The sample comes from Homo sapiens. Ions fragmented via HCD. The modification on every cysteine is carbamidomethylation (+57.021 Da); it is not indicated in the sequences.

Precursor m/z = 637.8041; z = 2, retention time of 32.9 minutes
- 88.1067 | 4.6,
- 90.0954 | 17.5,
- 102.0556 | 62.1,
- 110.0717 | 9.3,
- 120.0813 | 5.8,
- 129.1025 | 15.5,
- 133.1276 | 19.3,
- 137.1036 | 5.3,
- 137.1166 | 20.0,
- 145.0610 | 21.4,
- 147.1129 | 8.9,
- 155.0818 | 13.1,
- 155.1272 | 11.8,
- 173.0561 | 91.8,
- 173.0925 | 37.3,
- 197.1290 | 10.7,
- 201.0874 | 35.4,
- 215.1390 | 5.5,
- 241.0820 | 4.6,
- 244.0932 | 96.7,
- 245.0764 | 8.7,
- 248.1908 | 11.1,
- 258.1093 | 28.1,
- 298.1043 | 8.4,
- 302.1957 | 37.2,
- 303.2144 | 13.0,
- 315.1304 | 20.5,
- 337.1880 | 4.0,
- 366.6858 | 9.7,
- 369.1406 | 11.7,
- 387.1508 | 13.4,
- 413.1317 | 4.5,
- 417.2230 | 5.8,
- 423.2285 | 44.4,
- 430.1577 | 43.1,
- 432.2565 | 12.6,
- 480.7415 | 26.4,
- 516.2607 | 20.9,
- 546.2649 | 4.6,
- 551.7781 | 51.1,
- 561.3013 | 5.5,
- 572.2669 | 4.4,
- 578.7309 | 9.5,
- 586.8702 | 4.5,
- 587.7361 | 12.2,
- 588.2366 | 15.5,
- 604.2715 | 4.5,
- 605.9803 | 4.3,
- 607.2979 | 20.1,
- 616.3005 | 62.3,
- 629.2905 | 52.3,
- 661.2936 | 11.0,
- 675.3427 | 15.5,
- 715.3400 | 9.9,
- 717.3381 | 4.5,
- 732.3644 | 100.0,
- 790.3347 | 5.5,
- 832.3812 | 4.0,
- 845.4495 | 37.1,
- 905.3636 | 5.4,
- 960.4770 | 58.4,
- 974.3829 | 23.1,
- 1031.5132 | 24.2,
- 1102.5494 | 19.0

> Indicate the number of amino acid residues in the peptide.
Residue count: 11.

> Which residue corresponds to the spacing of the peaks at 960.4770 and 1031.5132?
Measured gap 71.0362 versus residue mass 71.0371: a match to alanine (A).

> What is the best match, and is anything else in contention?
(carb)-EAADLGNEERK
Match confidence: firm, 99%

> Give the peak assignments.
- immonium E, 102.0556
- y1-18, 129.1025
- a1, 145.0610
- y1, 147.1129
- b1, 173.0561
- b2, 244.0932
- int(AAD), 258.1093
- y2, 303.2144
- b3, 315.1304
- y6(2+), 366.6858
- y7(2+), 423.2285
- b4, 430.1577
- y3, 432.2565
- y8(2+), 480.7415
- y9(2+), 516.2607
- y10(2+), 551.7781
- y4, 561.3013
- prec-17(2+), 629.2905
- y5, 675.3427
- y6-17, 715.3400
- y6, 732.3644
- y7, 845.4495
- y8, 960.4770
- y9, 1031.5132
- y10, 1102.5494

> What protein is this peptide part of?
Small acidic protein (SMAP, O00193), residues 28 to 38.

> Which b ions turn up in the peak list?
b1, b2, b3 and b4.

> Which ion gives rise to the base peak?
Ion y6 is the peak at m/z 732.3644: the last 6 residues (GNEERK), charge 1+.

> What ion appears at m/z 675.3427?
m/z 675.3427 is assigned as y5, that is, the last 5 residues (NEERK), charge 1+.